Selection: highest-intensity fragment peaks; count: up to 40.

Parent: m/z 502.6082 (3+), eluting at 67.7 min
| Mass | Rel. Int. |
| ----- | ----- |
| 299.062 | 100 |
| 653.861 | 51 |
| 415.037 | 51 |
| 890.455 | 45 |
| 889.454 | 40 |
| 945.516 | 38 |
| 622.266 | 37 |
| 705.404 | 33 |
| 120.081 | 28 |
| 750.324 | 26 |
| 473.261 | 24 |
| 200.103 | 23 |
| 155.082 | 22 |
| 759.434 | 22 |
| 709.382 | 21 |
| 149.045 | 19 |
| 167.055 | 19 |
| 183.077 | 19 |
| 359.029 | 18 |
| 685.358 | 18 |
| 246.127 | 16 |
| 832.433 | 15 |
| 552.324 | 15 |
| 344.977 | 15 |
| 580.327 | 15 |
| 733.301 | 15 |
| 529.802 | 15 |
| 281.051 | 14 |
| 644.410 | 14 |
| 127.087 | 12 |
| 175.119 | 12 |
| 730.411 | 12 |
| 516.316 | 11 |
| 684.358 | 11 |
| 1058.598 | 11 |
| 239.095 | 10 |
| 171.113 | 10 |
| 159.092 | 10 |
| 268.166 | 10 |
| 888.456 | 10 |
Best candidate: AQFTIWDKLVER (0.99)
Mods: none; Share of listed intensity explained: 34%; Cleavages seen: 8 of 11; Order not shown by the fragments: A1-Q2, L9-E11
Marked peaks:
immonium F	120.081
immonium W	159.092
y1	175.119
b2-NH3	183.077
b2	200.103
y7^2+	473.261
y4	516.316
y8^2+	529.802
y9^2+	580.327
y5	644.410
y10^2+	653.861
y11-NH3^2+	709.382
y6	759.434
y7	945.516
y8	1058.598

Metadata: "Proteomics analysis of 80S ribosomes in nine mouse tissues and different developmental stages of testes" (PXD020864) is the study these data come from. The sample was sourced from Mus musculus. Sample conditions: material: kidney; time: adult; extract: 80S ribosome (monosome) proteins. The proteins underwent trypsin digestion. Precursors were fragmented using HCD; instrument: Orbitrap Fusion Lumos.